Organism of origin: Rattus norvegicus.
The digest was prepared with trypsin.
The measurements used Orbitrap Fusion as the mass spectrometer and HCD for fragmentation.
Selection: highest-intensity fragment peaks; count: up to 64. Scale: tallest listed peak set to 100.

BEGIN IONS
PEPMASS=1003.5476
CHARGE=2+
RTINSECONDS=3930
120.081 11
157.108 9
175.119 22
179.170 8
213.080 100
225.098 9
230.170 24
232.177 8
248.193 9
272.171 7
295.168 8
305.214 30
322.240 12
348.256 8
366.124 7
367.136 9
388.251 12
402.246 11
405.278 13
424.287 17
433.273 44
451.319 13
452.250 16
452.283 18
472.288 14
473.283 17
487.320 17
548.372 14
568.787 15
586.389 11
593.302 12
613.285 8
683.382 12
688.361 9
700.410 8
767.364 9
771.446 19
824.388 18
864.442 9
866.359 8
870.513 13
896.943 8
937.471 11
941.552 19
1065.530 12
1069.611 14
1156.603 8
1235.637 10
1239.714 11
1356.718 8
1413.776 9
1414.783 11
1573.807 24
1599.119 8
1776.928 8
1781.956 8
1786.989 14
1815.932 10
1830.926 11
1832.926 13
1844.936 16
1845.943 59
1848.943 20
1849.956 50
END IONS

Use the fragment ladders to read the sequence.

For the precursor at m/z 1003.5476 in charge state 2+, the neutral mass is 2005.081 Da.

y series from the C-terminal end, starting value H2O + H+ (19.018):
y1 175.119: +156.101 = R
y(n) 402.246: +227.127 = perhaps A + R, or L/I + N, or Q + V (order unknown)
y(n) 473.283: +71.037 = A
y(n) 700.410: +227.127 = perhaps A + R, or L/I + N, or Q + V (order unknown)
y(n) 771.446: +71.036 = A
y(n) 870.513: +99.067 = V
y(n) 941.552: +71.039 = A
y(n) 1069.611: +128.059 = Q
y(n) 1239.714: +170.103 = perhaps A + V, or G + L/I (order unknown)
y(n) 1413.776: +174.062 = a mass that would fit S + S
y(n) 1573.807: +160.031 = C(+57.02)
What remains between the final y ion and the whole peptide (MH+)? 432.28 = Q with the terminal +304.21

Series: b; read from: N-terminus; start: a proton (1.007):
b1 433.273: +432.266 = Q with the terminal +304.21
b2 593.302: +160.029 = C(+57.02)
b4 767.364: +174.062 = a mass that would fit S + S
b5 824.388: +57.024 = G
b6 937.471: +113.083 = L/I
b7 1065.530: +128.059 = Q
b9 1235.637: +170.107 = perhaps A + V, or G + L/I (order unknown)

From these steps alone: [TMTpro]-QC[Carbamidomethyl][gap 174.062]GLQAVA[gap 227.127]A[gap 227.127]R. L stands for leucine or isoleucine, which have the same mass.

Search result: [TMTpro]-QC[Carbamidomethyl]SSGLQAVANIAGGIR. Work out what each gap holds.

SS weighs 174.064, for the gap of 174.062.
NI weighs 227.127, for the gap of 227.127.
GGI weighs 227.127, for the gap of 227.127.
The peptide's calculated mass is 2005.070 Da.

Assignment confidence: 0.90
Assigned peaks: 157.11 (y(1)-H2O), 175.12 (y(1)), 305.21 (cleaved tag), 402.25 (y(4)), 405.28 (a(1)), 433.27 (b(1)), 473.28 (y(5)), 593.30 (b(2)), 683.38 (y(7)-NH3), 700.41 (y(7)), 767.36 (b(4)), 771.45 (y(8)), 824.39 (b(5)), 870.51 (y(9)), 937.47 (b(6)), 941.55 (y(10)), 1065.53 (b(7)), 1069.61 (y(11)), 1235.64 (b(9)), 1239.71 (y(13)), 1413.78 (y(15)), 1414.78 (y(15) isotope), 1573.81 (y(16))